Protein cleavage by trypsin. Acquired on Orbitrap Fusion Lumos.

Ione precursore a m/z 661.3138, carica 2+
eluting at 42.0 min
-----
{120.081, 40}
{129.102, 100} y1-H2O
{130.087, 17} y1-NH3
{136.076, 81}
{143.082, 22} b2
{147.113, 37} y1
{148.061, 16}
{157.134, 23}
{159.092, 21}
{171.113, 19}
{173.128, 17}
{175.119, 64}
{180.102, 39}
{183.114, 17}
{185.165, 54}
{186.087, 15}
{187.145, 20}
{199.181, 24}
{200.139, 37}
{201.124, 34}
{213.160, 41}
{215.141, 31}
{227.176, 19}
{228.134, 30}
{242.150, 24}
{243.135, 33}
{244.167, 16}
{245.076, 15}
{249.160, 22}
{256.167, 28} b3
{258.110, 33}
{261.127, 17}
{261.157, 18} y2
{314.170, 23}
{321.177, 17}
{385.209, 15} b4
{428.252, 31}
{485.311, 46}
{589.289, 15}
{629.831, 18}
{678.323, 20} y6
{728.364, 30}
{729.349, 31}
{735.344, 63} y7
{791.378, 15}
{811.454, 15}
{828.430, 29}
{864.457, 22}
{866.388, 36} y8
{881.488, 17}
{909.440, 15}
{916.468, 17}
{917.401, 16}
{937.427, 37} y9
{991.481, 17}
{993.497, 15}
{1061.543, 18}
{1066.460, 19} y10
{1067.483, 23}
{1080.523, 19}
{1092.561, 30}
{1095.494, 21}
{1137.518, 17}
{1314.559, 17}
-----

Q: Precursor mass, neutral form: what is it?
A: 1320.613 Da, from (m/z − 1.00728) × 2.

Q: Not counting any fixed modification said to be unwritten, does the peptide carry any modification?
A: No, there is none to report.

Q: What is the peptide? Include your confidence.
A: AALEAMGSCLNNK
Probability correct: 99%

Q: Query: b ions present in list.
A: b2, b3 and b4.

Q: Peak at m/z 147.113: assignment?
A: At m/z 147.113 the ion is y1, which denotes the last residue (K), charge 1+.

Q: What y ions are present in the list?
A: y1, y2, y6, y7, y8, y9 and y10.